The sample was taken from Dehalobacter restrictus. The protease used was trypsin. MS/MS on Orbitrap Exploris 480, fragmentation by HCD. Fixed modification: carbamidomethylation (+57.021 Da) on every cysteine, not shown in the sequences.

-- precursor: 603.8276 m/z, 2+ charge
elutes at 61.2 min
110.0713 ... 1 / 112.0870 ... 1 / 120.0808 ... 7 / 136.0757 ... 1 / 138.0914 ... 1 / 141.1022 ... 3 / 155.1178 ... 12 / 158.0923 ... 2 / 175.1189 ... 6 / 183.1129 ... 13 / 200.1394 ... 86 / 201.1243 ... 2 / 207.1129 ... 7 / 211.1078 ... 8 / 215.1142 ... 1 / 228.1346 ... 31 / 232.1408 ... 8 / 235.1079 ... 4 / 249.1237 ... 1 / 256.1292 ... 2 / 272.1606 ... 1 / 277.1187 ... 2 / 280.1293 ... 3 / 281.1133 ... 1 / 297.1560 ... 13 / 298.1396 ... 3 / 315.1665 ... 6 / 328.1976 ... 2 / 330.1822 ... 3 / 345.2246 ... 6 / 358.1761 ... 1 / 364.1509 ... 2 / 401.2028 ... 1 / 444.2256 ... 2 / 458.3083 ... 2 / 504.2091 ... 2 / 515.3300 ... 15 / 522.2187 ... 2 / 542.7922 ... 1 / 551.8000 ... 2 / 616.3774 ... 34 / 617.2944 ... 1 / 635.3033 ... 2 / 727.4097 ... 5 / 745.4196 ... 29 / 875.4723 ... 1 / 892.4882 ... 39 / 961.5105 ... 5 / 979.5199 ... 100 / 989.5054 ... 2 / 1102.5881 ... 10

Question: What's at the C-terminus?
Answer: Residue: arginine (R).

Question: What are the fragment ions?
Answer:
mz,ion
175.1189,y1
232.1408,y2
345.2246,y3
458.3083,y4
515.3300,y5
616.3774,y6
745.4196,y7
892.4882,y8
979.5199,y9
228.1346,b2
315.1665,b3
158.0923,y1-NH3
215.1142,y2-NH3
328.1976,y3-NH3
727.4097,y7-H2O
961.5105,y9-H2O
211.1078,b2-NH3
297.1560,b3-H2O
298.1396,b3-NH3
444.2256,b4-H2O
200.1394,a2
183.1129,int LS-H2O
201.1243,int LS
207.1129,int SF-CO
235.1079,int SF
249.1237,int FE-CO
272.1606,int TGI
277.1187,int FE
364.1509,int SFE
401.2028,int ETGI
112.0870,immonium R-NH3
120.0808,immonium F

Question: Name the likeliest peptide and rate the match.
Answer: NLSFETGIIGR - very high

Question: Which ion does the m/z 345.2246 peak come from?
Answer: Identity of m/z 345.2246: y3 - the last 3 residues (IGR), charge 1+.